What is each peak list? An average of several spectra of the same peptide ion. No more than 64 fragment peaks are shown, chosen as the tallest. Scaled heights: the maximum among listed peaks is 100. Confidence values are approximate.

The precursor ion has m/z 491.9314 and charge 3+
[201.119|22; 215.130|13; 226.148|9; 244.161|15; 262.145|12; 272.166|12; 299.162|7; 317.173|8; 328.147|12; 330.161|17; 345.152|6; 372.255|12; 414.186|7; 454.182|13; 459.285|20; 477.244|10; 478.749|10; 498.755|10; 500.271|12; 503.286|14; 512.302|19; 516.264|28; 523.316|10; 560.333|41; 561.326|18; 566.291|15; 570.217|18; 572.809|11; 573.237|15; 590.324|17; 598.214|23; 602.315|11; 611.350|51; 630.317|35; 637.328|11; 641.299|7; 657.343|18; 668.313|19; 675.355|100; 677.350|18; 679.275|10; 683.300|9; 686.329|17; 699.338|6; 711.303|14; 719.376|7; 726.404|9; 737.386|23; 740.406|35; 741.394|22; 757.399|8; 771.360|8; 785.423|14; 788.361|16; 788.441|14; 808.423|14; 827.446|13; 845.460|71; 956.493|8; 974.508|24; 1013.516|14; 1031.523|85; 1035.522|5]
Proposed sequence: TLDIGEGLDTSKPK - 99%
PTMs: none | Formula: C63H108N16O24 | Theoretical neutral mass: 1472.7722 Da | Explained intensity: 54% | Residues whose order the peaks leave open: T1-L2, P13-K14
Labelled peaks: {"y6": 675.355, "y10": 1031.523, "y8": 845.460, "y5": 560.333, "y12^2": 630.317, "y10^2": 516.264, "y9": 974.508, "precursor^2": 737.386, "y4": 459.285, "b7-H2O": 668.313, "y6-H2O": 657.343, "b7": 686.329, "b3": 330.161, "y2": 244.161, "y7": 788.441, "y10-H2O": 1013.516, "y8-H2O": 827.446, "y3": 372.255, "b5": 500.271, "y11^2": 572.809, "y9-H2O^2": 478.749, "y2-H2O": 226.148, "y9-H2O": 956.493, "internal TSK": 317.173, "internal TSK-H2O": 299.162}

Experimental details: Sample organism: Zea mays. MS/MS fragmentation: CID.